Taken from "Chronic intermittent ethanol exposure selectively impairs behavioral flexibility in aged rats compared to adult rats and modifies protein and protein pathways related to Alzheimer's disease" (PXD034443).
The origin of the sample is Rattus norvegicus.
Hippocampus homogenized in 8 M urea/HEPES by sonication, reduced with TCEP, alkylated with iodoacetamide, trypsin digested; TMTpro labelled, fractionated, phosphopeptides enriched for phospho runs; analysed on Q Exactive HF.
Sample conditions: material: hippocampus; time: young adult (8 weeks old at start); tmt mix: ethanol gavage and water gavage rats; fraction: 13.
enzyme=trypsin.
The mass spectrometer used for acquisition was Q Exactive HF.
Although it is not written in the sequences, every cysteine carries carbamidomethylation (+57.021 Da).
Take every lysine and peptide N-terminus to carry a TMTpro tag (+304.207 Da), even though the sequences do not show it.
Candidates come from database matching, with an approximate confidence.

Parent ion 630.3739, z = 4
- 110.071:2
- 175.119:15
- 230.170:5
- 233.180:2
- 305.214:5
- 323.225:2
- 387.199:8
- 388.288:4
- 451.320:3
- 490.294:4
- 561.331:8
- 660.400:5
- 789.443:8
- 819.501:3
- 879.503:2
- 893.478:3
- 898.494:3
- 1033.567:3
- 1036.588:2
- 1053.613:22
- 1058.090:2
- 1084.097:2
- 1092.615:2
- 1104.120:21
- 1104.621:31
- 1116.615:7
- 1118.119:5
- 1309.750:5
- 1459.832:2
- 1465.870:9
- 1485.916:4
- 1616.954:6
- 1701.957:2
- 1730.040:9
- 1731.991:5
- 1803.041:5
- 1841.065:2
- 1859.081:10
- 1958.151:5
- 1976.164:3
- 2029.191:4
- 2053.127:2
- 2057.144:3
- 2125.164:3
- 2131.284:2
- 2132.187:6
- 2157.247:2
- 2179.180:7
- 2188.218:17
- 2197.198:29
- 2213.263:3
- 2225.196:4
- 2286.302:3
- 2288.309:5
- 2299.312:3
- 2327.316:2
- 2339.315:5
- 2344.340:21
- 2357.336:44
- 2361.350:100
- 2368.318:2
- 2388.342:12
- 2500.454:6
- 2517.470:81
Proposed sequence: GQAVELMKPHKPDR [99%]
Monoisotopic mass: 2517.4671 Da
Error: -0.3 ppm
Protein match: Protein phosphatase 1E (Ppm1e, Q80Z30)
Protein positions: 355-368
Organism: Rattus norvegicus
Fragment ions:
y6: 1053.613
y1: 175.119
y10: 1859.081
y9: 1730.040
b8: 1465.870
b3: 561.331
y3: 387.199
b5: 789.443
y8: 1616.954
b4: 660.400
y11: 1958.151
whole tag: 305.214
b2: 490.294
y12: 2029.191
y7: 1485.916
b7: 1033.567
y4: 819.501
internal PHKPD: 879.503
y13: 2157.247
y6-NH3: 1036.588
Imm-H: 110.071
y10-H2O: 1841.065